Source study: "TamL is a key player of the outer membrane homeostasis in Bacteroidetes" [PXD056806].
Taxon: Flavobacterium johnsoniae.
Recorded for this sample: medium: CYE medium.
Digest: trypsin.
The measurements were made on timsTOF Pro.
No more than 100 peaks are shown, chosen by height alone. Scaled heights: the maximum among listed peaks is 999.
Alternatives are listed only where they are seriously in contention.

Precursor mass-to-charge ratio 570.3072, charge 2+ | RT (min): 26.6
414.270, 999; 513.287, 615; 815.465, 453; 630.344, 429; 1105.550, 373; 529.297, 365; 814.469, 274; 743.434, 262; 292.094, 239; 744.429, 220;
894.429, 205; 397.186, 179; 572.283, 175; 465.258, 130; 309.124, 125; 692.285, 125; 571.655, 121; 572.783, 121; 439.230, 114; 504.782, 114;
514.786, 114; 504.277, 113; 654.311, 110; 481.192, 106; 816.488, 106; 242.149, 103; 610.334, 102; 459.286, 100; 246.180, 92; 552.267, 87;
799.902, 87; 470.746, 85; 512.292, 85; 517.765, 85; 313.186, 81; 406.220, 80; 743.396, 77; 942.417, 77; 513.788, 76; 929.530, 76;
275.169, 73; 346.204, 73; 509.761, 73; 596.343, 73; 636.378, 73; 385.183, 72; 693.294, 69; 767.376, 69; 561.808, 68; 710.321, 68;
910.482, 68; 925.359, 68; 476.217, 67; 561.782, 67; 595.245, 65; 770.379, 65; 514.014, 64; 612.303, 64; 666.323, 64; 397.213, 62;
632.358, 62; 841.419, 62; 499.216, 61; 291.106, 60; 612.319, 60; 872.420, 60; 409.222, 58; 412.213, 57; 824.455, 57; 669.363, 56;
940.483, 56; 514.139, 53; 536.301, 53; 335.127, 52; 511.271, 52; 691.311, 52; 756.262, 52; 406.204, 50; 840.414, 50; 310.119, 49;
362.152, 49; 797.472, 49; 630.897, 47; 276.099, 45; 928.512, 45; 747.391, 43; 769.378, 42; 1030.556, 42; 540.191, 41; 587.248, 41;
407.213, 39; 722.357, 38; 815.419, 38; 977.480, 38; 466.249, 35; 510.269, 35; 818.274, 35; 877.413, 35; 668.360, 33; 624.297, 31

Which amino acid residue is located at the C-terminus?
It is lysine (K).

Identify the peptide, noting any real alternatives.
* NPNALTDPAVK, 99%

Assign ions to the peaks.
y(2) at 246.180; b(3)-17 at 309.124; b(4) at 397.186; y(4) at 414.270; y(10)-18^2 at 504.277; y(10)-17^2 at 504.782; b(5) at 510.269; y(10)^2 at 513.287; y(10)^2 iso1 at 513.788; y(5) at 529.297; p-17^2 at 561.782; internal PNALTD at 612.303; y(6) at 630.344; y(7) at 743.434; y(8) at 814.469; b(9)-17 at 877.413; b(9) at 894.429; y(9)-18 at 910.482; y(9) at 928.512

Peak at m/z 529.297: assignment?
The peak at m/z 529.297 belongs to y(5), i.e. the last 5 residues (DPAVK), charge 1+.

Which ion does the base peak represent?
At m/z 414.270 the ion is y(4), which denotes the last 4 residues (PAVK), charge 1+.

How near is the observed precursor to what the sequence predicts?
The error is +1.4 ppm, given a calculated m/z of 570.3064.

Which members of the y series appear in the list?
y2, y4, y5, y6, y7, y8, y9 and y10.